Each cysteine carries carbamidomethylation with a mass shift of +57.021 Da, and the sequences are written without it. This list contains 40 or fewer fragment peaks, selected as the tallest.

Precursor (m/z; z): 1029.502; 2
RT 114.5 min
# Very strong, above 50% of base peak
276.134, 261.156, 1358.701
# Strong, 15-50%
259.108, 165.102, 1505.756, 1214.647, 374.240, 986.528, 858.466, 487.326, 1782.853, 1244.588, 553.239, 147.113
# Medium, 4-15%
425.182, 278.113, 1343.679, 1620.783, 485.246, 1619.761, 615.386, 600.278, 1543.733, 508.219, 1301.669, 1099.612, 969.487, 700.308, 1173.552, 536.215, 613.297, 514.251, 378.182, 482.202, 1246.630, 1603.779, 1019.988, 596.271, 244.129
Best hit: FQYNFGSDIQNEQIINK (0.99)
Modified residues: none
Formula: C92H136N24O30
Theoretical neutral mass: 2056.9854 Da
Explained intensity: 78%
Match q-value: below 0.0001
From protein: Transporter (B9G79_13605, A0A1Z3NAS7)
Order taken from the database: F1-Q2, Y3-N4, N11-E12
Explained peaks:
| m/z | ion |
|---|---|
| 147.11 | y1 |
| 244.13 | y2-NH3 |
| 259.11 | b2-NH3 |
| 261.16 | y2 |
| 276.13 | b2 |
| 278.11 | int YN |
| 374.24 | y3 |
| 425.18 | int YNF |
| 482.20 | int YNFG |
| 485.25 | y8-NH3 2+ |
| 487.33 | y4 |
| 536.22 | b4-NH3 |
| 553.24 | b4 |
| 615.39 | y5 |
| 700.31 | b5 |
| 858.47 | y7 |
| 969.49 | y8-NH3 |
| 986.53 | y8 |
| 1099.61 | y9 |
| 1214.65 | y10 |
| 1301.67 | y11 |
| 1358.70 | y12 |
| 1505.76 | y13 |
| 1782.85 | y15 |

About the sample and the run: Whole cell extracts or sucrose-gradient fractions digested with LysC/trypsin (iST PreOmics kit); nano-LC C18 with DMSO/formic acid gradients; data-dependent positive mode on Q Exactive (HCD) or LTQ Orbitrap Velos (CID); MaxQuant label-free quantification. Sample conditions: organism: Bdellovibrio bacteriovorus; material: cells; extract: whole cell extract; method: Q Exactive, HCD, 120 min gradient. Peptides were produced with trypsin as the protease. Ion dissociation was performed by HCD.